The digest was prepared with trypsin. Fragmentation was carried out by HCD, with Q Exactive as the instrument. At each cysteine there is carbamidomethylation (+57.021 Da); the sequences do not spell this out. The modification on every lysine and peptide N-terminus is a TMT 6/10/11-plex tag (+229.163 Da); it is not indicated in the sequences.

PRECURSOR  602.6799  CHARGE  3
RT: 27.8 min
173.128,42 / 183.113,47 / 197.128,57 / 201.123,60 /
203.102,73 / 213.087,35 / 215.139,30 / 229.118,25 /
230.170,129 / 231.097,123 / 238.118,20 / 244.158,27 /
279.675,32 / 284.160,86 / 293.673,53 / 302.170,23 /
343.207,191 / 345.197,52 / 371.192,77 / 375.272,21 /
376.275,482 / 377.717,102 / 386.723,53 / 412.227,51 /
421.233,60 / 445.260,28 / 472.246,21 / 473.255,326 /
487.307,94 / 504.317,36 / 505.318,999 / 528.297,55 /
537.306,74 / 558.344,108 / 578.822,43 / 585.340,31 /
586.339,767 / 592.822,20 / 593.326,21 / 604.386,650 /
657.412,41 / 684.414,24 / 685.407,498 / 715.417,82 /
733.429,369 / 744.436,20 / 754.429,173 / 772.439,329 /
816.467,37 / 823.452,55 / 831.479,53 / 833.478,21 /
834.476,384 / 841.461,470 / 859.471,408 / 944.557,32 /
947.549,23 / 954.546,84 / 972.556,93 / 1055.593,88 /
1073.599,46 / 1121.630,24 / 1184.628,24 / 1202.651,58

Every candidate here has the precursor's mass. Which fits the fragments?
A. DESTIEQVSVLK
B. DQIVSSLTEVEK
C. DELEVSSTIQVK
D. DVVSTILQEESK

Answer: B, DQIVSSLTEVEK. A count of matched b and y ions gives 2 for A, 15 for B, 2 for C and 2 for D.

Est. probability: 99%
Ion assignments:
- SL-CO internal, 173.128
- SL-H2O internal, 183.113
- LT-H2O internal, 197.128
- SL internal, 201.123
- TE-CO internal, 203.102
- TE-H2O internal, 213.087
- LT internal, 215.139
- EV internal, 229.118
- cleaved tag, 230.170
- TE internal, 231.097
- y2-H2O++, 244.158
- SLT-H2O internal, 284.160
- SLT internal, 302.170
- b1, 345.197
- y1, 376.275
- a2, 445.260
- b2, 473.255
- y2-H2O, 487.307
- y2, 505.318
- a3, 558.344
- b3, 586.339
- y3, 604.386
- a4, 657.412
- b4, 685.407
- y4-H2O, 715.417
- y4, 733.429
- b5-H2O, 754.429
- b5, 772.439
- y5-H2O, 816.467
- a6, 831.479
- y5, 834.476
- b6-H2O, 841.461
- b6, 859.471
- a7, 944.557
- b7-H2O, 954.546
- b7, 972.556
- b8-H2O, 1055.593
- b8, 1073.599
- y8, 1121.630
- b9-H2O, 1184.628
- b9, 1202.651